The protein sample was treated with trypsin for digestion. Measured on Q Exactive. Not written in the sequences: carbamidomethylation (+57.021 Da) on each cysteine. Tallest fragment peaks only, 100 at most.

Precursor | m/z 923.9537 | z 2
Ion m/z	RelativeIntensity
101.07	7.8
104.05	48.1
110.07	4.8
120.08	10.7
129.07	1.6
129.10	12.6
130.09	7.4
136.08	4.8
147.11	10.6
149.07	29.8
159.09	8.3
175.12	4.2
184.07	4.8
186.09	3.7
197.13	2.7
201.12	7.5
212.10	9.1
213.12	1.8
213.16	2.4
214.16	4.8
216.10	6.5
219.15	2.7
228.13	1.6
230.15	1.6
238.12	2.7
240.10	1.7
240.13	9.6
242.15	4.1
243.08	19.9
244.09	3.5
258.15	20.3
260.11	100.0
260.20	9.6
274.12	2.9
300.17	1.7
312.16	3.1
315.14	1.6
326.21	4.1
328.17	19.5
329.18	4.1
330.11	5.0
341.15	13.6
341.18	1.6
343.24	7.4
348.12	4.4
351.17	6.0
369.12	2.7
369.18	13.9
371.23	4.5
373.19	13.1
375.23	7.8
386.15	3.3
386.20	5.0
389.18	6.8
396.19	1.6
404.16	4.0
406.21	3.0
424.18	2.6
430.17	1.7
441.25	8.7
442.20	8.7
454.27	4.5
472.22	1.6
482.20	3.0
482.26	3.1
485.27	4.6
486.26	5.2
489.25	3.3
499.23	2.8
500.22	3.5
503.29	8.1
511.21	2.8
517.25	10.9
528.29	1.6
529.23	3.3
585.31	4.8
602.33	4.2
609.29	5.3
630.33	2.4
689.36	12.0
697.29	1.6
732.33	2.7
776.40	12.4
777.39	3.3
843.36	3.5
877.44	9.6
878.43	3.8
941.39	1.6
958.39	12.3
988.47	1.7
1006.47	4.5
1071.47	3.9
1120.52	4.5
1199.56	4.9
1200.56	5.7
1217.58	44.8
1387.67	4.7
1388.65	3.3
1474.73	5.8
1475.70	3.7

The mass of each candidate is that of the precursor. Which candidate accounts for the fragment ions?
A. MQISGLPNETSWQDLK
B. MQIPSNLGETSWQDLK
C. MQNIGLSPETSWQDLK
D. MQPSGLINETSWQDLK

Best fit: A

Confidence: secure
Peak annotations: 260.11: b2, 104.05: immonium M, 1217.58: y10, 258.15: internal ISG, 243.08: b2-NH3, 341.15: internal PNE, 373.19: b3, 129.10: y1-H2O, 776.40: y6, 689.36: y5, 517.25: b5, 147.11: y1, 240.13: internal ISG-H2O, 260.20: y2, 877.44: y7, 212.10: internal PN, 442.20: internal PNET, 159.09: immonium W, 503.29: y4, 375.23: y3, 101.07: immonium Q, 201.12: internal IS, 130.09: y1-NH3, 216.10: internal NE-CO, 1474.73: y13, 1200.56: y10-NH3, 609.29: y10 2+, 486.26: y4-NH3, 386.20: internal QISG, 1199.56: y10-H2O, 214.16: internal QI-CO, 1387.67: y12, 485.27: y4-H2O, 1006.47: y8, 371.23: internal ISGL, 1120.52: y9, 602.33: a6, 242.15: internal QI, 500.22: b5-NH3, 244.09: internal NE, 529.23: internal PNETS, 274.12: internal SW, 499.23: b5-H2O, 630.33: b6, 430.17: internal WQD, 988.47: y8-H2O, 315.14: internal WQ